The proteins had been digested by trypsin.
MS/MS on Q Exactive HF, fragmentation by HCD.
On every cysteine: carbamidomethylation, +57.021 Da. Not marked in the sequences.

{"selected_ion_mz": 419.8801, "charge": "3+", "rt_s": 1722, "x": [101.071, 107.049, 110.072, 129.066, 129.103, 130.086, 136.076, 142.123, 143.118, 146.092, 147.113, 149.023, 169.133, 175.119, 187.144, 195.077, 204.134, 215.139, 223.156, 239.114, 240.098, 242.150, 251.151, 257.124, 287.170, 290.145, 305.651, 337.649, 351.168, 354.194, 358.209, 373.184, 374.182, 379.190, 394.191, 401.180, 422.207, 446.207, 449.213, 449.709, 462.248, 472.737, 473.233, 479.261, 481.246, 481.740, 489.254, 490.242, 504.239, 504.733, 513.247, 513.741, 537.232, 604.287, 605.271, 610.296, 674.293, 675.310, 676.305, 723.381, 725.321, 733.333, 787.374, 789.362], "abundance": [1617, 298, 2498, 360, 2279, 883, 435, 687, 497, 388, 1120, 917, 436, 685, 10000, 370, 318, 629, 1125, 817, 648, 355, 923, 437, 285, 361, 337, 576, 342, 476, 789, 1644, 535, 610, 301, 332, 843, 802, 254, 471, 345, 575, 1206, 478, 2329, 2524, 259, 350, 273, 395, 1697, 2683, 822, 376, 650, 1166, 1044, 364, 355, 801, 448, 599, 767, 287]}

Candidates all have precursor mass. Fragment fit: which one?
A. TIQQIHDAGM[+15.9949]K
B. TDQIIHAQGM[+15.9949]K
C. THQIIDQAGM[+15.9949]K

A = TIQQIHDAGM[+15.9949]K. A count of matched b and y ions gives 9 for A, 2 for B and 4 for C.

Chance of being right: 0.99
Identified fragments: 101.071: imm Q | 110.072: imm H | 129.066: int AG | 129.103: y(1)-H2O | 130.086: y(1)-NH3 | 147.113: y(1) | 187.144: a(2) | 215.139: b(2) | 223.156: int IH-CO | 242.150: int IQ | 251.151: int IH | 257.124: int QQ | 287.170: y(3)-CH4SO | 305.651: y(6)-CH4SO^2 | 337.649: y(6)^2 | 351.168: y(3) | 358.209: y(4)-CH4SO | 394.191: y(7)^2 | 422.207: y(4) | 449.213: y(8)-H2O^2 | 449.709: y(8)-NH3^2 | 473.233: y(5)-CH4SO | 513.247: y(9)-H2O^2 | 513.741: y(9)-NH3^2 | 537.232: y(5) | 610.296: y(6)-CH4SO | 674.293: y(6) | 723.381: y(7)-CH4SO | 787.374: y(7)